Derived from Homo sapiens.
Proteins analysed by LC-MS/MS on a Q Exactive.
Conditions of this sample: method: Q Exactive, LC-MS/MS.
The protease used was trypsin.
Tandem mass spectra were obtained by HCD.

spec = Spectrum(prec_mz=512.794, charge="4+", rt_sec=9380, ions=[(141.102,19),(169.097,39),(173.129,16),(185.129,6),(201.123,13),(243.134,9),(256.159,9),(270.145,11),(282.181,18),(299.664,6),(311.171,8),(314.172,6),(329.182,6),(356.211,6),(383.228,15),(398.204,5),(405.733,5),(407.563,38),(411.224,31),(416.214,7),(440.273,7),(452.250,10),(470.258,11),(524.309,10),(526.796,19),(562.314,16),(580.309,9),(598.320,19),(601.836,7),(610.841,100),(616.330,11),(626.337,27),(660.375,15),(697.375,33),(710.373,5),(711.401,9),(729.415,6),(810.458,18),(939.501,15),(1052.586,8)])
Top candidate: ISSIQSIVPALEIAN[Deamidated]AHRK (confident, 99%)
Modified residues: deamidation on N15 | Theoretical neutral mass: 2047.1426 Da | Intensity explained: 94% | Backbone bonds with an ion: 12 of 18 | Taxon: Homo sapiens | Measured neutral mass: 2047.147 Da | Residues the ladder does not order: I1-S2, S3-S6, H17-K19
Matched peaks:
440.273 → y3+
256.159 → y4++
626.337 → y5+
697.375 → y6+
810.458 → y7+
405.733 → y7++
939.501 → y8+
470.258 → y8++
1052.586 → y9+
526.796 → y9++
562.314 → y10++
610.841 → y11++
407.563 → y11+++
660.375 → y12++
201.123 → b2+
616.330 → b6+
729.415 → b7+
601.836 → y11-H2O++
270.145 → b3-H2O+
383.228 → b4-H2O+
598.320 → b6-H2O+
711.401 → b7-H2O+
173.129 → a2+
141.102 → int(PA-CO)
169.097 → int(PA)
185.129 → int(AL)
243.134 → int(LE)
282.181 → int(PAL)
311.171 → int(SIQ-H2O)
314.172 → int(ALE)
329.182 → int(SIQ)
411.224 → int(PALE)
416.214 → int(SSIQ)
524.309 → int(PALEI)